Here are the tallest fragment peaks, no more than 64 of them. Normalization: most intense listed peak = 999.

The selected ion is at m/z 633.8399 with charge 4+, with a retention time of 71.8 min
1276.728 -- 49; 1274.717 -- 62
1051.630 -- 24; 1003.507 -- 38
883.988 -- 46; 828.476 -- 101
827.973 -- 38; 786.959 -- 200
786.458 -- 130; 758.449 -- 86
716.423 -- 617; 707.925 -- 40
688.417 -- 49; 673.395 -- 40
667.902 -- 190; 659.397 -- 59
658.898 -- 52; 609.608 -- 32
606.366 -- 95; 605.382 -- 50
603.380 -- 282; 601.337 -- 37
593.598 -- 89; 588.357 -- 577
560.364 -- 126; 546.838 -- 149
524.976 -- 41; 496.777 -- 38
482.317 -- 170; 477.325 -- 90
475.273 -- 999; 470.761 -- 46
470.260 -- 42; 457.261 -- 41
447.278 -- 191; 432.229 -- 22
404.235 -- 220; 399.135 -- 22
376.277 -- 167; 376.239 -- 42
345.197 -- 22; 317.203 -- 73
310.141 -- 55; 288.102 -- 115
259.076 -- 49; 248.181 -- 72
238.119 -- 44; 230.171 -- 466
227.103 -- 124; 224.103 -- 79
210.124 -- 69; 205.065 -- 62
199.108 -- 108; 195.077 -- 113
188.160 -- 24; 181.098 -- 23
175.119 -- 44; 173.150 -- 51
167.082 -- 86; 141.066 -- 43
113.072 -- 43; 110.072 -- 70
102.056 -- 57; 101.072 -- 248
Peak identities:
376.277 y1 +K(+229.16)
477.325 y2 +T
606.366 y3 +E
482.317 y4^2+ +K(+229.16)
546.838 y5^2+ +E
603.380 y6^2+ +L
667.902 y7^2+ +E
317.203 b1 +(+229.16)-S
404.235 b2 +S
475.273 b3 +A
588.357 b4 +I
658.898 y7-H2O^2+
786.458 y10-H3PO4^2+
457.261 b3-H2O
1003.507 b8-H3PO4
376.239 a2
447.278 a3
560.364 a4
199.108 int. PE-CO
205.065 int. M(+15.99)G
227.103 int. PE
101.072 imm(Q)
102.056 imm(E)
230.171 cleaved tag
659.397 y7-H2O^2+ isotope
786.959 y10-H3PO4^2+ isotope
Peptide matches:
* (+229.16)-SSAIQM(+15.99)GT(+79.97)PELEK(+229.16)ETK(+229.16) (99%)
Elemental formula: C97[13C]12H186N22[15N]3O38PS
Calculated mass: 2531.3163 Da
Matched intensity: 66%
Backbone bonds with an ion: 11 of 15
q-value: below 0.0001

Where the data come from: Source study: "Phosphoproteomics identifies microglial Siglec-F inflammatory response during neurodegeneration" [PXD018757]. In terms of species, the sample is from Mus musculus. Recorded for this sample: method: TMT labelled, phosphopeptide enrichment, LC-MS/MS. Digest: trypsin. Precursor fragmentation: HCD.